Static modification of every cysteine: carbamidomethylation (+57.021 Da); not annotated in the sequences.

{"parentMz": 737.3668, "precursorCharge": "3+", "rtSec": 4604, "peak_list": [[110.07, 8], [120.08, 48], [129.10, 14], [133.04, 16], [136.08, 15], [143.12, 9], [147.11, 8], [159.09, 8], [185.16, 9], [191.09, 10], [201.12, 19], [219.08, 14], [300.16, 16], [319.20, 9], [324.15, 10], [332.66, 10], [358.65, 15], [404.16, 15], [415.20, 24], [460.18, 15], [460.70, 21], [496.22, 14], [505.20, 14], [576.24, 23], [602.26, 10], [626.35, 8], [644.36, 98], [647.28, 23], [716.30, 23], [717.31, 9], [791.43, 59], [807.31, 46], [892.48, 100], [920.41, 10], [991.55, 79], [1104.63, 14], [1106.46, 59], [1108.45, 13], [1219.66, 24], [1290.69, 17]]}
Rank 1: M[+15.9949]ASAGAAACIADIVTFPLDTAK, 0.99
Precursor mass error: +1.2 ppm; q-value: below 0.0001; Precursor neutral mass: 2209.079 Da; Order not shown by the fragments: M1-A2, S3-A6, P17-D19, T20-A21
Peak labels: y8 (892.48) | y6 (644.36) | y9 (991.55) | b12 (1106.46) | y7 (791.43) | Imm-F (120.08) | b9 (807.31) | y11 (1219.66) | b8 (647.28) | b7 (576.24) | y2-NH3 (201.12) | y12 (1290.69) | Imm-C(cam) (133.04) | internal-IAD (300.16) | internal-CIAD (460.18) | b2 (219.08) | y1-H2O (129.10) | b6 (505.20) | y10 (1104.63) | a2 (191.09) | b10 (920.41) | y3 (319.20) | y1 (147.11) | y6-H2O (626.35)

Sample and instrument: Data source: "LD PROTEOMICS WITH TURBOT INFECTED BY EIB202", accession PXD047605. The sample material stems from Scophthalmus maximus. Conditions of this sample: material: liver lipid droplets; time: 48 hours post-injection; treatment: PBS injection (control). Protein cleavage by trypsin. Instrument: Q Exactive HF; fragmentation: HCD.